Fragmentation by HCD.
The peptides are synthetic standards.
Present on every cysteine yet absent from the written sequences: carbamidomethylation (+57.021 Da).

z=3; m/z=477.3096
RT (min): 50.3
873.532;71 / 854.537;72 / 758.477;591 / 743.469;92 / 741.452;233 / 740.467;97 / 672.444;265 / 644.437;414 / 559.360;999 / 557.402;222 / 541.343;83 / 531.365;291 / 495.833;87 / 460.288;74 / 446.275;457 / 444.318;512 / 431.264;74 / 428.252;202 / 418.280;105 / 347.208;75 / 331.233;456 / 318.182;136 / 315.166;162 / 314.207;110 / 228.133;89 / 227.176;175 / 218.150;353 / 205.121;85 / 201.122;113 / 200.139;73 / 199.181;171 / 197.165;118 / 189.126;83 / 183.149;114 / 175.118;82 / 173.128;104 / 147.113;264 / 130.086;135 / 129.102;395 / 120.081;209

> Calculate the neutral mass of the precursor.
Take the m/z, subtract 1.00728, multiply what remains by 3, and you get 1428.907 Da.

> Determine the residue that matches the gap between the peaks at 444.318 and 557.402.
Observed 113.084, residue mass 113.084, matched to leucine or isoleucine (L/I).

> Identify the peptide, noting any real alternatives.
KFAVLLNSLILAK (secure)

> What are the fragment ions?
147.113 = y1, 218.150 = y2, 331.233 = y3, 444.318 = y4, 557.402 = y5, 644.437 = y6, 758.477 = y7, 347.208 = b3, 446.275 = b4, 559.360 = b5, 672.444 = b6, 129.102 = y1-H2O, 130.086 = y1-NH3, 200.139 = y2-H2O, 201.122 = y2-NH3, 314.207 = y3-NH3, 740.467 = y7-H2O, 741.452 = y7-NH3, 854.537 = y8-NH3, 418.280 = a4, 531.365 = a5, 199.181 = LL-CO internal, 227.176 = LL internal, 228.133 = LN internal, 315.166 = LNS internal, 318.182 = FAV internal, 428.252 = LLNS internal, 431.264 = FAVL internal, 120.081 = immonium F

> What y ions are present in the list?
y1, y2, y3, y4, y5, y6 and y7.